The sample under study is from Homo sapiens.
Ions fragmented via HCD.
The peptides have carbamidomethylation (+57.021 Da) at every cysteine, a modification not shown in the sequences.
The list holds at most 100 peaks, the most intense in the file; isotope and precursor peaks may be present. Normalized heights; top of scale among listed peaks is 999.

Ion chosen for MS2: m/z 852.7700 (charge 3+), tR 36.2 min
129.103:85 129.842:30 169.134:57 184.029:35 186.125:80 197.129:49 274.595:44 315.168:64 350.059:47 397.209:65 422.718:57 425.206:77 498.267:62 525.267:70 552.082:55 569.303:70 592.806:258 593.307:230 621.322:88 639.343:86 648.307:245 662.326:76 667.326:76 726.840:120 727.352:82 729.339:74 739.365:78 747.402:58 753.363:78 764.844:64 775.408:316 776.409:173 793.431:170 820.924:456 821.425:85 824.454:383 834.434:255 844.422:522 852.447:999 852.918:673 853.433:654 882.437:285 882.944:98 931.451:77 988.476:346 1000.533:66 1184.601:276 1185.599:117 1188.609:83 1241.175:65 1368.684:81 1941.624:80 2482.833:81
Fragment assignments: 648.307 is y6 | 844.422 is y8 | 422.718 is y8 2+ | 931.451 is y9 | 988.476 is y10 | 1184.601 is y12 | 592.806 is y12 2+ | 1368.684 is y14 | 882.437 is y19 2+ | 793.431 is b8 | 397.209 is b8 2+ | 1188.609 is b13 | 662.326 is b7-H2O | 775.408 is b8-H2O | 169.134 is internal PV-CO | 197.129 is internal PV | 525.267 is internal PSPVGS | 593.307 is y12 2+ 13C | 776.409 is b8-H2O 13C | 882.944 is y19 2+ 13C | 1185.599 is y12 13C
Matches:
1. ASPHLSSIPGGPSPSPVGSPVGSNQSR	fairly high
Error: +6.0 ppm
Protein: AT-rich interactive domain-containing protein 1B (ARID1B, Q8NFD5)
Taxon: Homo sapiens
Observed mass: 2555.288 Da